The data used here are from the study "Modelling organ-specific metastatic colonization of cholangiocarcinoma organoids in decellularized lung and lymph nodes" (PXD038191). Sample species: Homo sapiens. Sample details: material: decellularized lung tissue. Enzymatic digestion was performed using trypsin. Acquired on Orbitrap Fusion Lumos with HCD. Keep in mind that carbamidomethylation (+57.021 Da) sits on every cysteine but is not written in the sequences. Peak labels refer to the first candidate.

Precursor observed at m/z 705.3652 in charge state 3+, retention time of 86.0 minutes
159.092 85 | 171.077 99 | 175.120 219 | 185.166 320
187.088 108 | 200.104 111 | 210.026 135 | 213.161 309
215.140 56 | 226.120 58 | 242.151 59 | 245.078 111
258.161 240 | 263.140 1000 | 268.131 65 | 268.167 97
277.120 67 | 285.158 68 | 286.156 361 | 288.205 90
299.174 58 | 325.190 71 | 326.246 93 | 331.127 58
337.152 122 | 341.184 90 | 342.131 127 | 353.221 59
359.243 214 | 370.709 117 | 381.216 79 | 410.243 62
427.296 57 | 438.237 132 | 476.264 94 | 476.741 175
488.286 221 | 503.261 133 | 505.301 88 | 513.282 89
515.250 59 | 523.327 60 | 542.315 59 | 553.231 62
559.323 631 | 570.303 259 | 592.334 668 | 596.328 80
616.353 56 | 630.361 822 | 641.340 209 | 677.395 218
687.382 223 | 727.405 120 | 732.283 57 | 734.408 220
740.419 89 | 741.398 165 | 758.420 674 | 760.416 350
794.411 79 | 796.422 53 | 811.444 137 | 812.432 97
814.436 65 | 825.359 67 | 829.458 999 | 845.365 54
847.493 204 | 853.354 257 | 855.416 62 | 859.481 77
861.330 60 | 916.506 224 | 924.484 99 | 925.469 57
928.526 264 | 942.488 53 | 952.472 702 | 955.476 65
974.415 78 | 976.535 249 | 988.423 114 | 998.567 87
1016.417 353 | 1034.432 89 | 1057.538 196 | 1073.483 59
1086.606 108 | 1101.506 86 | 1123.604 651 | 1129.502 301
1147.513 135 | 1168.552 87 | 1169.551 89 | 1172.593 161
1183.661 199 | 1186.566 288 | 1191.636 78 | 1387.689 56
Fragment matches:
829.458: y8
630.361: y6
758.420: y7
559.323: y5
185.166: a2
213.161: b2
1186.566: b11
928.526: y9
488.286: y4
175.120: y1
359.243: y3
741.398: y7-NH3
1172.593: y11
811.444: y8-H2O
727.405: b7
370.709: y7-H2O++
924.484: b9-H2O
812.432: y8-NH3
326.246: b3
288.205: y2
1169.551: b11-H2O isotope
1168.552: b11-H2O
814.436: b8
331.127: internal SQD
299.174: internal VAQ
427.296: b4
925.469: b9-NH3
1387.689: y13
796.422: b8-H2O
942.488: b9
Suggested sequence: LVLTDGQSQDEVAQAAEALR 0.99
Modifications: none; Elemental formula: C88H148N26O34; Monoisotopic mass: 2113.0651 Da; Precursor error: +4.1 ppm; Share of listed intensity explained: 37%; Backbone bonds with an ion: 15 of 19; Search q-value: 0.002; Observed mass: 2113.074 Da